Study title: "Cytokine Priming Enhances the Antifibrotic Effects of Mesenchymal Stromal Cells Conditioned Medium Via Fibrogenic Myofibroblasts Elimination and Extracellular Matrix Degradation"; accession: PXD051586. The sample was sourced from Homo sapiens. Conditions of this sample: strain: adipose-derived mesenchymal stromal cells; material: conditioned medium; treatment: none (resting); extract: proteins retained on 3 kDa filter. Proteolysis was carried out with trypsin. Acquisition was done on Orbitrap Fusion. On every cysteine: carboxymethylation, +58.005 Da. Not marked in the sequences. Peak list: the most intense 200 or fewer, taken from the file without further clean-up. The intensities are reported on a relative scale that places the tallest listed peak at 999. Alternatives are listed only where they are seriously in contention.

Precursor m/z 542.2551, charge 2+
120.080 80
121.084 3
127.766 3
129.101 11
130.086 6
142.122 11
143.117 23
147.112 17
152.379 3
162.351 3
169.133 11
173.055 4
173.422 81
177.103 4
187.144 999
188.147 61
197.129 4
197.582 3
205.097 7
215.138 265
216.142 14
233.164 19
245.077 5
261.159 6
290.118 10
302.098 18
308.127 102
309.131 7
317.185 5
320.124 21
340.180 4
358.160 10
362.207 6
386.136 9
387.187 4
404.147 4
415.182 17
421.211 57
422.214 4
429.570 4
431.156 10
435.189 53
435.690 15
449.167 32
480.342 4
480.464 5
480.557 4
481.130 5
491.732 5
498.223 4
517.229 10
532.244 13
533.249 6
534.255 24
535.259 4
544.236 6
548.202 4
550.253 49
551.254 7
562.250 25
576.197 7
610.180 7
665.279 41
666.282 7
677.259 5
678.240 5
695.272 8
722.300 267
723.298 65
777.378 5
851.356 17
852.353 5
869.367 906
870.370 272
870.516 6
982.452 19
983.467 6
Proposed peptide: TLFGDELCK
ID confidence: 99%
PTMs: only the fixed ones | Molecular formula: C47H74N10O17S | Calculated monoisotopic mass: 1082.4954 Da | Error: +0.2 ppm | Matched intensity: 93% | Bond coverage: 8 of 8 | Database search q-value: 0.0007 | Taxon: Bos taurus | Termini: one end was not made by the enzyme
Labelled peaks: Imm-F = 120.080, Imm-F M+1 = 121.084, y1-H2O = 129.101, y1-NH3 = 130.086, y1 = 147.112, int GD = 173.055, int FG-CO = 177.103, a2 = 187.144, a2 M+1 = 188.147, b2-H2O = 197.129, int FG = 205.097, b2 = 215.138, b2 M+1 = 216.142, int LF-CO = 233.164, int DE = 245.077, int LF = 261.159, y2-H2O = 290.118, int GDE = 302.098, y2 = 308.127, y2 M+1 = 309.131, int FGD = 320.124, int DEL = 358.160, b3 = 362.207, int ELC-H2O = 386.136, int ELC = 404.147, int GDEL = 415.182, y3 = 421.211, y3 M+1 = 422.214, y7++ = 435.189, y7++ M+1 = 435.690, int FGDE = 449.167, y8++ = 491.732, y4-H2O = 532.244, y4-H2O M+1 = 533.249, b5 = 534.255, b5 M+1 = 535.259, y4 = 550.253, y4 M+1 = 551.254, y5 = 665.279, y5 M+1 = 666.282, y6 = 722.300, y6 M+1 = 723.298, y7-H2O = 851.356, y7-H2O M+1 = 852.353, y7 = 869.367, y7 M+1 = 870.370, y8 = 982.452